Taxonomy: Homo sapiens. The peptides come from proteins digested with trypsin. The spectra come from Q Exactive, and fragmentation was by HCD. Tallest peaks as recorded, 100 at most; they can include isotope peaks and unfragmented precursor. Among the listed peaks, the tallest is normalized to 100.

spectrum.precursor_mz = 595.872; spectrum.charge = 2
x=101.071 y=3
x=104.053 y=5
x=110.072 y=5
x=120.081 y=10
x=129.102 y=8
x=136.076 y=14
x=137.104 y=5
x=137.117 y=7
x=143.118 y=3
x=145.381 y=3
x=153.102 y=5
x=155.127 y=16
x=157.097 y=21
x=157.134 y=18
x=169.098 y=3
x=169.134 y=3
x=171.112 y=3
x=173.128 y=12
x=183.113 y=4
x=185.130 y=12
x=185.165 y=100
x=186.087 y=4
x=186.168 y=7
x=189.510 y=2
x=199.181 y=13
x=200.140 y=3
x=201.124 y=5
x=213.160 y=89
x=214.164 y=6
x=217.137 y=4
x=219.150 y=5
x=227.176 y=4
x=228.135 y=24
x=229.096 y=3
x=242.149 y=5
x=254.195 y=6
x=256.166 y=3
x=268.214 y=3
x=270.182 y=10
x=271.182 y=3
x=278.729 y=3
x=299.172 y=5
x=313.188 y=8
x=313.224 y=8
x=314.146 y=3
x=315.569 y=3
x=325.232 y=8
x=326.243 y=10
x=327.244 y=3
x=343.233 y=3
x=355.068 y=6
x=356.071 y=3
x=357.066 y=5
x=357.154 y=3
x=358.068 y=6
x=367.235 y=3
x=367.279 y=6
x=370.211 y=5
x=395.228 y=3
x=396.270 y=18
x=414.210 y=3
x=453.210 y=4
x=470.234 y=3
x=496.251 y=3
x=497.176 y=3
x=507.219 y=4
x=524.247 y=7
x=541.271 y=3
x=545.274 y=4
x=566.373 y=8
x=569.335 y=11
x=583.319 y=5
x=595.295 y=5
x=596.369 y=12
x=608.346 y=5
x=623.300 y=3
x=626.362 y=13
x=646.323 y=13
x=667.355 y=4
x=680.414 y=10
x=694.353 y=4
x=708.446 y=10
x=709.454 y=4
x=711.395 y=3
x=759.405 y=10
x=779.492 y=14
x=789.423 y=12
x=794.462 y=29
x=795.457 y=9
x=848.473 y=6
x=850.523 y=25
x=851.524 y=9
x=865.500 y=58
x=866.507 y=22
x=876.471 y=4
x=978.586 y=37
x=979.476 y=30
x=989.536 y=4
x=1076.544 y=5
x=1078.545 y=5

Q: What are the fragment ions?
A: 155.127 is y1; 254.195 is y2; 325.232 is y3; 396.270 is y4; 566.373 is y6; 680.414 is y7; 794.462 is y8; 865.500 is y9; 978.586 is y10; 213.160 is b2; 326.243 is b3; 137.117 is y1-H2O; 848.473 is y9-NH3; 608.346 is b6-NH3; 185.165 is a2; 143.118 is GI-CO internal; 157.134 is IA-CO internal; 171.112 is GI internal; 185.130 is IA internal; 186.087 is AN internal; 199.181 is LI-CO internal; 227.176 is LI internal; 242.149 is GIA internal; 256.166 is IAA internal; 299.172 is IAN internal; 313.188 is GIAA internal; 357.154 is ANNG internal; 186.168 is a2 13C; 214.164 is b2 13C; 327.244 is b3 13C; 866.507 is y9 13C

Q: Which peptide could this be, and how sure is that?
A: VLIANNGIAAVK[Label:13C(6)15N(2)] - almost certain, 99%

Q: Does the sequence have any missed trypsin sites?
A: Zero.

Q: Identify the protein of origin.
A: Acetyl-CoA carboxylase 1 (ACACA, Q13085), residues 121 to 132; it is shared, with other genes numbering 1.

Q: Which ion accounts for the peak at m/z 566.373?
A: m/z 566.373, ion y6, the last 6 residues (GIAAVK), charge 1+.

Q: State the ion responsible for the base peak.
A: m/z 185.165 is labelled a2, which refers to the first 2 residues (VL), charge 1+, minus CO.